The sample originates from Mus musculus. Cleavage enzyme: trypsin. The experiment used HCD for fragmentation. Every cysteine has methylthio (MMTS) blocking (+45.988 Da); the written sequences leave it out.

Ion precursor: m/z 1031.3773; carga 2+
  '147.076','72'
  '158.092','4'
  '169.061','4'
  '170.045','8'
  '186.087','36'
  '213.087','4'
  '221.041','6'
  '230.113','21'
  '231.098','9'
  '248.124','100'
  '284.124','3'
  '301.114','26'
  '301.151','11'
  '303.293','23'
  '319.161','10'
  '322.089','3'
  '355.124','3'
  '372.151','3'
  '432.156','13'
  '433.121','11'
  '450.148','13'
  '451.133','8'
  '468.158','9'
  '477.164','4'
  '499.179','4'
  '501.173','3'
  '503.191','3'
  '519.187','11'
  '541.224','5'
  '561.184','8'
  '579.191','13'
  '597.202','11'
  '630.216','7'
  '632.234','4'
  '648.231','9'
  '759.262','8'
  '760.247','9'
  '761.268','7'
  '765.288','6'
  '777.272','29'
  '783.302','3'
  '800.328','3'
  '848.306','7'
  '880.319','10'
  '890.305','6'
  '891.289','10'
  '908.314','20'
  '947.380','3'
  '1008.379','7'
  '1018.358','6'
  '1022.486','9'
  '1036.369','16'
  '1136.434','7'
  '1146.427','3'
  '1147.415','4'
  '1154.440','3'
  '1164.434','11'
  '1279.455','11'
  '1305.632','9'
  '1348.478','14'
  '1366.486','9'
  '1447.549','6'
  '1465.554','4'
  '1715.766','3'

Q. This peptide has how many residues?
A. 18 residues in total.

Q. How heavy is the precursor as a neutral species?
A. From (m/z − 1.00728) × 2 we get 2060.740 Da.

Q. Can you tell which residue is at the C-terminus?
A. Glutamine, i.e. Q.

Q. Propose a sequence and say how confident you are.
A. NADMSEEMQQDSVECATQ
Match confidence: 0.99

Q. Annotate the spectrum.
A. 147.076 (y(1) +Q) | 248.124 (y(2) +T) | 319.161 (y(3) +A) | 468.158 (y(4) +C) | 597.202 (y(5) +E) | 783.302 (y(7) +SV) | 1154.440 (y(10) +QQD) | 186.087 (b(2) +NA) | 301.114 (b(3) +D) | 432.156 (b(4) +M) | 519.187 (b(5) +S) | 648.231 (b(6) +E) | 777.272 (b(7) +E) | 908.314 (b(8) +M) | 1036.369 (b(9) +Q) | 1164.434 (b(10) +Q) | 1279.455 (b(11) +D) | 1366.486 (b(12) +S) | 1465.554 (b(13) +V) | 230.113 (y(2)-H2O) | 231.098 (y(2)-NH3) | 301.151 (y(3)-H2O) | 450.148 (y(4)-H2O) | 451.133 (y(4)-NH3) | 579.191 (y(5)-H2O) | 765.288 (y(7)-H2O) | 880.319 (y(8)-H2O) | 1008.379 (y(9)-H2O) | 1136.434 (y(10)-H2O) | 169.061 (b(2)-NH3) | 501.173 (b(5)-H2O) | 630.216 (b(6)-H2O) | 759.262 (b(7)-H2O) | 760.247 (b(7)-NH3) | 890.305 (b(8)-H2O) | 891.289 (b(8)-NH3) | 1018.358 (b(9)-H2O) | 1146.427 (b(10)-H2O) | 1348.478 (b(12)-H2O) | 1447.549 (b(13)-H2O) | 158.092 (a(2)) | 221.041 (internal CA) | 322.089 (internal CAT) | 372.151 (internal QQD) | 477.164 (internal MSEE) | 503.191 (internal MQQD)